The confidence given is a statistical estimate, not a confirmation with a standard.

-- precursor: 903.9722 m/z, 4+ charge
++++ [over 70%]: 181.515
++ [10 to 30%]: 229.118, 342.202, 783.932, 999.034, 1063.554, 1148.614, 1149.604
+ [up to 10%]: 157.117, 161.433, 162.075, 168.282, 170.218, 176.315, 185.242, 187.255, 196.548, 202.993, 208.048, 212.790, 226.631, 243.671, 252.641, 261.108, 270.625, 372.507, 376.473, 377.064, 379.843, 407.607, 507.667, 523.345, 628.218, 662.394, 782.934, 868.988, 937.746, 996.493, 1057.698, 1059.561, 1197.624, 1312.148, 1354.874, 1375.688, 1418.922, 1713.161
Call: DLILQASQDYGLGLEFDGLLAAIHNENLPFGLR
Estimated confidence: possible, 60%
Runners-up: none
Labelled peaks:
* 229.12 = b(2)
* 342.20 = b(3)
* 782.93 = y(14)^2+
* 999.03 = y(18)^2+
* 1059.56 = y(9)
* 1063.55 = y(19)^2+
* 1148.61 = y(21)^2+

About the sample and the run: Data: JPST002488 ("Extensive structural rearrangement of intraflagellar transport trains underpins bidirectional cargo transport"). The biological source of the sample is Chlamydomonas reinhardtii. Recorded for this sample: strain: CC-4422 (dhc1b-3, mt+); genotype: dhc1b-3 temperature-sensitive dynein-2 heavy chain mutant; material: cilia; treatment: 34 °C for 10 hours, in situ DSSO cross-linking; medium: Tris-acetate-phosphate (TAP); extract: DSSO cross-linked peptides, size exclusion chromatography fraction; fraction: SEC B2. The proteins had been digested by trypsin. The data come from Orbitrap Eclipse.